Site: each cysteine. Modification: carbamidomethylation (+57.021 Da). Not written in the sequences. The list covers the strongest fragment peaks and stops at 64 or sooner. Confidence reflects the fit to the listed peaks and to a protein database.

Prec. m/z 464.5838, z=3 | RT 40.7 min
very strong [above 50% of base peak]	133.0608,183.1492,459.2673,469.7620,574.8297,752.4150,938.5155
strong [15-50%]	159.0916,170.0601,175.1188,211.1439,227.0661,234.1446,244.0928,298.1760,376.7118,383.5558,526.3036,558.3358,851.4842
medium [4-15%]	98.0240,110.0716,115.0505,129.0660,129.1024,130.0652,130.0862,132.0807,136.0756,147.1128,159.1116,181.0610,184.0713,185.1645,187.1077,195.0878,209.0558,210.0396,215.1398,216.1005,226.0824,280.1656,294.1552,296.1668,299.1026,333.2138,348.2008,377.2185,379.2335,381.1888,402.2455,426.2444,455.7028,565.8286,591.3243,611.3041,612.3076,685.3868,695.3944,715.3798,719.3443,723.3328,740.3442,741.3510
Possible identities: {"DQPISVGHVGGAVR": 0.99}
Modifications: none
Molecular formula: C59H98N20O19
Calculated monoisotopic mass: 1390.7317 Da
Precursor error: -1.5 ppm
Share of listed intensity explained: 65%
Backbone bonds with an ion: 10 of 13
From protein: Dihydrolipoamide acetyltransferase component of pyruvate dehydrogenase complex (EHO51_11150, A0A3G8M813)
Neutral mass: 1390.730 Da
Stretches of unproven order: D1-Q2, G11-V13
Assignments:
- internal-PI-CO, 183.1492
- y10++, 469.7620
- y5, 459.2673
- y12++, 574.8297
- y10, 938.5155
- y8, 752.4150
- b2, 244.0928
- y6, 558.3358
- y11++, 526.3036
- b2-NH3, 227.0661
- y8++, 376.7118
- internal-PI, 211.1439
- internal-PIS, 298.1760
- y12+++, 383.5558
- y9, 851.4842
- y1, 175.1188
- y7++, 348.2008
- y7, 695.3944
- a2, 216.1005
- Imm-H, 110.0716
- b2-H2O, 226.0824
- internal-PIS-H2O, 280.1656
- internal-PISVGH, 591.3243
- y9++, 426.2444
- internal-GA, 129.0660
- internal-GG, 115.0505
- internal-SV-CO, 159.1116
- internal-SVGH, 381.1888
- internal-GH, 195.0878
- y12-H2O++, 565.8286
- y4, 402.2455
- internal-SV, 187.1077
- internal-VGH, 294.1552

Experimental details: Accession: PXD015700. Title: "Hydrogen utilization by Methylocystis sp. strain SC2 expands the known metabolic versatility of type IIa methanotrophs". This one is from Methylocystis hydrogenophila. Experimental condition: strain: SC2; material: cells. Digested with trypsin. Data were collected on Q Exactive.